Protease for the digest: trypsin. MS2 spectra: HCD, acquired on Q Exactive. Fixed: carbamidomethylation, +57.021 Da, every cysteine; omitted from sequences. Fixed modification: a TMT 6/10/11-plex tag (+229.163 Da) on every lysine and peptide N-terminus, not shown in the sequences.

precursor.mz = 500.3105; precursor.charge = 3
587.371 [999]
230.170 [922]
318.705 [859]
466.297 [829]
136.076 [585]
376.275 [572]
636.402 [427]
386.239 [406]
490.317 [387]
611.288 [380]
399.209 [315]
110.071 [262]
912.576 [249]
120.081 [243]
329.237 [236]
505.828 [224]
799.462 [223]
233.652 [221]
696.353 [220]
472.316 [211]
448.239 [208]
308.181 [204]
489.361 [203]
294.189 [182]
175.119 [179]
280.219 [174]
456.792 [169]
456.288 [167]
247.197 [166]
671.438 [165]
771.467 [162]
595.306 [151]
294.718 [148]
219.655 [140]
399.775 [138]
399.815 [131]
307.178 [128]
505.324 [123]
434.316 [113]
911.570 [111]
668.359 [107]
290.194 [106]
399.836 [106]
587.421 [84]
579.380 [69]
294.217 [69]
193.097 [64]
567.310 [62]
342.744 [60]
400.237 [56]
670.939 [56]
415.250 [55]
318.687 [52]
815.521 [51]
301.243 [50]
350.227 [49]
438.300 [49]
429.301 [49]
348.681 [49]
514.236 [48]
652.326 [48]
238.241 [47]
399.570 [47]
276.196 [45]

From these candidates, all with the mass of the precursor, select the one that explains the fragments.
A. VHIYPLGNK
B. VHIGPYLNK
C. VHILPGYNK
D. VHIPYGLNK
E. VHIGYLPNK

The answer is E. Totals of matched b and y ions: 7 for A, 9 for B, 7 for C, 7 for D and 13 for E.

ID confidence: 99%
Peaks accounted for: {"imm(H)": 110.071, "imm(Y)": 136.076, "whole tag": 230.170, "b(2)^2": 233.652, "b(3)^2": 290.194, "y(3)^2": 294.189, "a(1)": 301.243, "b(4)^2": 318.705, "b(1)": 329.237, "y(1)": 376.275, "b(5)^2": 400.237, "a(2)": 438.300, "b(2)": 466.297, "y(2)": 490.317, "b(3)": 579.380, "y(3)": 587.371, "b(4)": 636.402, "a(5)": 771.467, "b(5)": 799.462}